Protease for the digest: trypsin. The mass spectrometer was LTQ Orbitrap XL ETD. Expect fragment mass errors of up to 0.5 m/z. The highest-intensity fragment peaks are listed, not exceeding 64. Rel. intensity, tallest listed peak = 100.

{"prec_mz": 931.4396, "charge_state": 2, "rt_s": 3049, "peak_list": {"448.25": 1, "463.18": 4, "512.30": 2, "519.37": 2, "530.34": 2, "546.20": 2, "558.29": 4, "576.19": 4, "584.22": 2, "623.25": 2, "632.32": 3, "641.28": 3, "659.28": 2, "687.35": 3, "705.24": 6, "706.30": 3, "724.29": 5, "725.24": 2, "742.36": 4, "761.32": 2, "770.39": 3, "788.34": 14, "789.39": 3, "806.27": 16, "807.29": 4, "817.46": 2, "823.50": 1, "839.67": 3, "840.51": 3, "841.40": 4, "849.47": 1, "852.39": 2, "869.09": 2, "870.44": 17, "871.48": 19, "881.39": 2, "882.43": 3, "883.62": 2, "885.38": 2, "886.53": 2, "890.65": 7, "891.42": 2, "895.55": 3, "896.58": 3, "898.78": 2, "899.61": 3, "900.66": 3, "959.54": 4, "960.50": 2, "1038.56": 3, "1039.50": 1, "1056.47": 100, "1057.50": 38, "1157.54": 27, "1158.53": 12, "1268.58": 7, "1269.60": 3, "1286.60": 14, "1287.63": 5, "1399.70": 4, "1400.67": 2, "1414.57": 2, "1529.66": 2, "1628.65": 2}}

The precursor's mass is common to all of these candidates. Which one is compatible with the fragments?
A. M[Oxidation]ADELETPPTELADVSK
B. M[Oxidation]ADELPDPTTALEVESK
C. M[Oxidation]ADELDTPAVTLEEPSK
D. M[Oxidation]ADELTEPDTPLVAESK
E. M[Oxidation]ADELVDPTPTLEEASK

Best fit: A
The b and y ion matches total 16 for A, 9 for B, 6 for C, 8 for D and 5 for E.

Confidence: confident, 99%
Ions assigned: y4+ 448.25; b4+ 463.18; b5-H2O+ 558.29; b5+ 576.19; y6+ 632.32; b6-H2O+ 687.35; b6+ 705.24; b6+ isotope 706.30; y7+ 761.32; b7-H2O+ 788.34; b7-H2O+ isotope 789.39; b7+ 806.27; b7+ isotope 807.29; y9+ 959.54; y9+ isotope 960.50; y10-H2O+ 1038.56; y10+ 1056.47; y10+ isotope 1057.50; y11+ 1157.54; y11+ isotope 1158.53; y12-H2O+ 1268.58; y12+ 1286.60; y12+ isotope 1287.63; y13+ 1399.70; y13+ isotope 1400.67; b13+ 1414.57; b14+ 1529.66; b15+ 1628.65